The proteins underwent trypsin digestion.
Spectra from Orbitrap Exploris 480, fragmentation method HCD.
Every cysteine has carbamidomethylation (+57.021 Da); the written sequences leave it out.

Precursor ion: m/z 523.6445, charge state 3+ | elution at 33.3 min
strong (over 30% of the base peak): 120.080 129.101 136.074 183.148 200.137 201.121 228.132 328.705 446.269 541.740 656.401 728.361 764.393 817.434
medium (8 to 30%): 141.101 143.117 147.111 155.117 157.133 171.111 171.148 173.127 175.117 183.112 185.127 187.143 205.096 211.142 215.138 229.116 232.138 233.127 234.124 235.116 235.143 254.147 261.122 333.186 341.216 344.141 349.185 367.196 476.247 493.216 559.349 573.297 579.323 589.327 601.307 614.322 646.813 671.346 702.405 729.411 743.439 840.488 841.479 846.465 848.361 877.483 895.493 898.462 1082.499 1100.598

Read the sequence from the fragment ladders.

The neutral mass is 1567.912 Da for the 3+ precursor at m/z 523.6445.

Starting from water plus a proton (19.018), the y series reads from the C-terminus:
y1 175.117: +156.099 = R
y2 232.138: +57.021 = G
y3 333.186: +101.048 = T
y4 446.269: +113.083 = L/I
y5 559.349: +113.080 = L/I
y6 656.401: +97.052 = P
y7 743.439: +87.038 = S
y8 840.488: +97.049 = P
y10 1100.598: +260.110 = possibly L/I + M(+15.99), or P + Y
From the last y ion up to MH+: 468.32 = unidentified residues

The b ions, taken from the N-terminus, build up from a proton (1.007):
b2 228.132: +227.125 = possibly A + R, or L/I + N, or Q + V
b3 341.216: +113.084 = L/I

The complement of y 1100.598 lies 128.11 from b 341.216: K

The steps fix <227.125>LK<260.110>PSPLLTGR, where a mass stands for residues that they leave open. Read L as L or I.

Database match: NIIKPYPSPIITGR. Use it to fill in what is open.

227.125: NI, 227.127 by calculation
260.110: PY, 260.116 by calculation
Total: 1567.909 Da calculated, 1567.912 Da from the precursor.

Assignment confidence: almost certain
Ion assignments: 200.137 [a2]; 656.401 [y6]; 136.074 [immonium Y]; 446.269 [y4]; 328.705 [y6^2]; 228.132 [b2]; 840.488 [y8]; 559.349 [y5]; 1100.598 [y10]; 175.117 [y1]; 333.186 [y3]; 743.439 [y7]; 895.493 [b8-18]; 341.216 [b3]; 232.138 [y2]